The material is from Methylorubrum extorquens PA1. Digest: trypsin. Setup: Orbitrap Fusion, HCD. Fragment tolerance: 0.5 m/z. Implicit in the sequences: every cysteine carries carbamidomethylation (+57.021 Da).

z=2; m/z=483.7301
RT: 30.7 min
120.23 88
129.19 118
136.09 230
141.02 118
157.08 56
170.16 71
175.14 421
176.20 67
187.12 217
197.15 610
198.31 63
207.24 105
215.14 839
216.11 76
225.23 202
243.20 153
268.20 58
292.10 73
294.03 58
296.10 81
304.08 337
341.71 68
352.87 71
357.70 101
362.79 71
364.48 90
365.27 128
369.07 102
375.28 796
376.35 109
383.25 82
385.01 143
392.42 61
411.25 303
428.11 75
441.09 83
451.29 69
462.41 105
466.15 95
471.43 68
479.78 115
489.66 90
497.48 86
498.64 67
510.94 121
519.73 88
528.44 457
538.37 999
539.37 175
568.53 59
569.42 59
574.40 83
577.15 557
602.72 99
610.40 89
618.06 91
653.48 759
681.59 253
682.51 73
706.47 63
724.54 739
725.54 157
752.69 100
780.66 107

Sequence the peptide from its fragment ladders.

The uncharged mass of the precursor at m/z 483.7301 (2+) is 965.446 Da.

y ions, from the C-terminus, starting at water plus a proton (19.018):
y1 175.14: +156.12 = R
y2 304.08: +128.94 = E
y3 375.28: +71.20 = A
y4 538.37: +163.09 = Y
y5 653.48: +115.11 = D
y6 724.54: +71.06 = A
MH+ minus the last y ion: 241.91 = a gap (could be E + L/I, or K/Q + N, in either order)

Reading, N- to C-terminus: (241.91 Da)ADYAER (unresolved stretches are given as masses).

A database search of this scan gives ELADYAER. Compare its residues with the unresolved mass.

241.91 Da is EL, whose residues add up to 242.127.
Peptide mass: 965.445 Da (calculated).

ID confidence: high
Annotation: 136.09 = Y immonium; 157.08 = y1-H2O; 175.14 = y1; 215.14 = a2; 225.23 = b2-H2O; 243.20 = b2; 296.10 = b3-H2O; 304.08 = y2; 362.79 = y6²⁺; 375.28 = y3; 376.35 = y3 iso1; 411.25 = b4-H2O; 538.37 = y4; 539.37 = y4 iso1; 574.40 = b5-H2O; 653.48 = y5; 706.47 = y6-H2O; 724.54 = y6; 725.54 = y6 iso1